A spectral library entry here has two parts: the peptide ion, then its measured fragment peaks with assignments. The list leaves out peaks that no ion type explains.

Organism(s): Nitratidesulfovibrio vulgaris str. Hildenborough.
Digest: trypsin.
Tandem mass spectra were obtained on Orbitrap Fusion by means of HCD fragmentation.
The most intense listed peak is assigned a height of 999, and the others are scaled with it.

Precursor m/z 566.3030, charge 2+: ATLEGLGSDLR
145.097 74 a_2
173.093 81 b_2
175.120 256 y_1
268.167 323 b_3-H2O
288.204 491 y_2
547.287 789 y_5
660.372 229 y_6
717.393 999 y_7
846.436 631 y_8
959.520 276 y_9
ID confidence: almost certain

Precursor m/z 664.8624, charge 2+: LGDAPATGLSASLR
141.103 97 int. AP-CO
143.118 92 a_2
169.098 127 int. AP
171.113 122 b_2
175.119 104 y_1
244.094 49 int. GDA
286.141 590 b_3
329.184 174 a_4
357.178 208 b_4
446.273 39 y_4
477.773 151 y_10-H2O^2
486.780 234 y_10^2
533.308 126 y_5
646.389 35 y_6
703.412 351 y_7
804.461 304 y_8
875.500 220 y_9
972.551 999 y_10
1043.588 51 y_11
1215.641 45 y_13
ID confidence: almost certain